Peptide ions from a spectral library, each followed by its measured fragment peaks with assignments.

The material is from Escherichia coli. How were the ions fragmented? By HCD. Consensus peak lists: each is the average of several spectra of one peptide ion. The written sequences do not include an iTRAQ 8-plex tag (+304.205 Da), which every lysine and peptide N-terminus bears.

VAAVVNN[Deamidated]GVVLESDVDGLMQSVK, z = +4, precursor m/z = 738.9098
101.072, 13 = imm Q
102.056, 15 = imm E
104.054, 31 = imm M
110.072, 23
129.103, 9 = int. GV-CO
136.076, 14
139.087, 8
141.094, 5
141.103, 9
143.100, 12
145.062, 4
145.100, 13
145.111, 8
147.109, 13
149.117, 6
157.098, 5 = int. GV
159.092, 10
160.088, 4
161.111, 4
162.096, 5
163.099, 5
163.112, 6
165.118, 4
166.102, 19
175.120, 5
185.166, 12 = int. VL-CO
187.109, 6 = int. SV
197.129, 4
198.089, 5 = int. QS-H2O
199.072, 5
199.108, 4
199.145, 4 = int. VV
201.124, 7
201.184, 35
203.185, 11
205.191, 12
213.088, 9
213.160, 12 = int. VL
214.119, 7 = int. VN
215.104, 4 = int. DV
215.140, 9 = int. LE-CO
216.099, 4 = int. QS
219.194, 39
221.195, 11
223.202, 13
227.104, 9
229.119, 6
243.135, 15 = int. LE
244.131, 5
259.094, 15
260.107, 10 = int. MQ
261.102, 9
270.073, 4
272.125, 10 = int. N[Deamidated]GV
273.681, 7
286.141, 9 = int. DGL
287.100, 11 = int. NN[Deamidated]G
305.211, 19 = intact tag
314.099, 6 = int. ESD-H2O
323.218, 17
332.110, 6 = int. ESD
341.147, 6
342.205, 6 = int. VLE
358.174, 6
369.142, 7
372.750, 9
374.237, 8 = y4-H2O 2+
385.171, 6
386.170, 7 = int. VNN[Deamidated]G
404.280, 33 = b1
445.195, 5 = int. LESD
450.317, 6
451.317, 100 = y1
476.319, 5
515.797, 15
544.264, 5
546.356, 64 = b3
550.386, 28 = y2
564.302, 10
565.332, 9
587.269, 4
601.996, 7
637.420, 43 = y3
645.425, 75 = b4
698.303, 4
730.447, 4
744.493, 35 = b5
747.469, 7 = y4-H2O
748.455, 15 = y4-NH3
765.476, 20 = y4
777.419, 12
836.388, 8
858.539, 12 = b6
896.520, 21 = y5
974.559, 4
1030.587, 34 = b8
1066.626, 7 = y7
1129.649, 22 = b9
1181.647, 7 = y8
1228.722, 8 = b10
Reliability: near certain, 98%

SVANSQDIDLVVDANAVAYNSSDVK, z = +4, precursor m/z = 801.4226
101.072, 28 = imm Q
102.056, 17
104.054, 15
110.073, 63
129.067, 7
129.104, 9
130.067, 10
136.077, 61 = imm Y
139.088, 20
141.094, 14
141.104, 23
143.101, 28
145.102, 33
145.111, 16
147.110, 25
149.118, 18
155.083, 8
157.099, 13
158.094, 7
159.079, 7
159.093, 22
159.105, 7
161.112, 12
162.096, 9
163.099, 14
163.113, 16
165.119, 12
166.103, 27
169.099, 16
169.135, 7
171.114, 11
175.121, 32
183.151, 8
186.089, 19
187.073, 9
197.130, 9
199.110, 9
200.105, 9
201.126, 26
201.185, 71
202.084, 7
203.186, 20
205.192, 23
213.089, 8
215.104, 7
216.100, 9
219.195, 71
221.196, 19
223.203, 25
226.121, 10
228.137, 8
229.120, 27
233.132, 9
244.095, 13
257.126, 10 = int. ANA
259.095, 37
261.102, 16
270.111, 8
285.158, 8 = int. VAN
301.117, 12 = int. DAN
305.212, 38 = intact tag
311.174, 8
323.224, 49
344.150, 12 = int. DID
372.156, 19 = int. DANA
374.235, 9
376.248, 16
382.219, 12
392.246, 20 = b1
404.281, 11
418.297, 39
426.203, 10
434.257, 12
440.282, 14
451.320, 100 = y1
454.196, 9
471.224, 14
473.303, 9 = b2-H2O
491.316, 27 = b2
494.756, 7
495.251, 12
503.762, 12
550.391, 26 = y2
562.354, 29 = b3
564.404, 7
570.293, 8
676.401, 24 = b4
752.450, 18 = y4
763.432, 15 = b5
803.458, 17
839.482, 15 = y5
891.488, 13 = b6
953.523, 16 = y6
960.517, 14
1006.518, 37 = b7
1116.598, 16 = y7
1119.598, 8 = b8
1187.631, 19 = y8
1234.630, 30 = b9
1347.711, 8 = b10
Reliability: near certain, 99%

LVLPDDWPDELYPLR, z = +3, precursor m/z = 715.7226
101.072, 9
102.056, 10 = imm E
104.054, 10
110.072, 17
129.103, 3
130.066, 19
132.082, 15
136.077, 26 = imm Y
139.087, 9
141.095, 7
141.103, 9
143.101, 10
145.101, 9
145.111, 8
147.110, 9
149.117, 10
157.098, 5
158.082, 4
158.094, 4 = y1-NH3
159.093, 100 = imm W
159.104, 3
161.112, 8
162.095, 5
163.099, 6
163.112, 4
165.118, 4
166.103, 13
169.098, 4
169.134, 3
170.061, 5
175.120, 34 = y1
183.150, 7 = int. LP-CO
185.094, 16 = int. PD-CO
187.089, 6
198.077, 6
199.110, 6
201.184, 16
203.123, 4
203.185, 6
205.192, 6
211.146, 9 = int. LP
213.088, 36 = int. PD
215.140, 5 = int. EL-CO
217.135, 6
219.194, 12
221.195, 6
223.202, 6
229.120, 4
233.132, 4
243.135, 3 = int. EL
245.078, 5 = int. DE
253.081, 9
255.088, 20
257.095, 11
259.095, 33
261.101, 11
271.178, 3 = y2-NH3
305.211, 16 = intact tag
323.222, 4
328.116, 34 = int. PDD
342.132, 21 = int. PDE
368.233, 14 = y3-NH3
376.247, 5
385.259, 27 = y3
390.303, 8 = a1
397.212, 3
404.282, 3
417.296, 4
418.296, 71 = b1
434.256, 3
440.278, 3
451.318, 17
455.217, 7 = int. PDEL
486.201, 6
489.381, 6
501.771, 5 = y8 2+
514.199, 4 = int. PDDW
516.369, 3
517.365, 58 = b2
548.323, 21 = y4
564.402, 4
602.453, 4 = a3
630.451, 43 = b3
652.810, 5
661.407, 14 = y5
691.382, 5
727.408, 4
732.417, 4
772.434, 4 = y6-H2O
790.452, 21 = y6
863.464, 4
888.449, 3 = y7-NH3
905.477, 22 = y7
957.562, 19 = b6
959.556, 5
1002.533, 47 = y8
1104.557, 3
1143.613, 4
1144.622, 4
1188.605, 4 = y9
Reliability: near certain, 99%